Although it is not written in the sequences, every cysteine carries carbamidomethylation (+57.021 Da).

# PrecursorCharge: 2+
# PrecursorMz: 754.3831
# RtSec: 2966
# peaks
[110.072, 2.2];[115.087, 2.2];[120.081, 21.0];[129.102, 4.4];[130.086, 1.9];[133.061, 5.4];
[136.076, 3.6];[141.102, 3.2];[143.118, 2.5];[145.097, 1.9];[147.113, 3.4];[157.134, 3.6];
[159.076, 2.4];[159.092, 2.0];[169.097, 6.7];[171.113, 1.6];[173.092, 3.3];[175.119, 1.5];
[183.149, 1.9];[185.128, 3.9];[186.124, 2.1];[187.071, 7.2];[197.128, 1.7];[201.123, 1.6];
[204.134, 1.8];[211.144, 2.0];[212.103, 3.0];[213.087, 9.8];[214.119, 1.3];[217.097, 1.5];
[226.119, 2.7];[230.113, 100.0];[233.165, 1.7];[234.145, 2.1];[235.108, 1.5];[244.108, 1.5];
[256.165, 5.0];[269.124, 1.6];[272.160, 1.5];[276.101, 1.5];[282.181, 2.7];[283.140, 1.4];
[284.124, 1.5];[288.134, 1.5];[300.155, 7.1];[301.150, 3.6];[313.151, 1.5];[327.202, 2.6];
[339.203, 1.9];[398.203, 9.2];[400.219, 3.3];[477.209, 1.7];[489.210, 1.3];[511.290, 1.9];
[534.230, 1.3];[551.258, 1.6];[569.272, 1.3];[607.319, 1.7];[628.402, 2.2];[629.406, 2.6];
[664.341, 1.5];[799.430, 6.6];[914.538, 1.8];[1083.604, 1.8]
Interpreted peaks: 133.061 y1 +N | 230.113 y2 +P | 301.150 y3 +A | 398.203 y4 +P | 511.290 y5 +L | 187.071 b2 +GE | 300.155 b3 +L | 212.103 y2-18 | 213.087 y2-17 | 283.140 y3-18 | 284.124 y3-17 | 159.076 a2 | 272.160 a3 | 141.102 int. PA-28 | 169.097 int. PA | 183.149 int. LP-28 | 211.144 int. LP | 226.119 int. PQ | 269.124 int. GPN | 282.181 int. LPA | 339.203 int. PQL | 607.319 int. PNGPQL | 120.081 imm. F
Best hit: GELFGPNGPQLPAPN (0.99)
Elemental formula: C68H102N18O21
Precursor error: +3.3 ppm
Explained intensity: 68%
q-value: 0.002
Protein's organism: Aliivibrio salmonicida
Observed mass: 1506.752 Da
Termini: one end was not made by the enzyme
Order not shown by the fragments: G1-E2, F4-Q10

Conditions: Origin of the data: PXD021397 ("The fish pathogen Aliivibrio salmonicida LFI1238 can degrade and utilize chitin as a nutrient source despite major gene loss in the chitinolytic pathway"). This one is from Aliivibrio salmonicida LFI1238. Sample details: strain: LFI1238; medium: minimal medium with 1% beta-chitin as sole carbon source; time: mid-exponential phase. Digestion of the proteins employed trypsin. Setup: Q Exactive, HCD.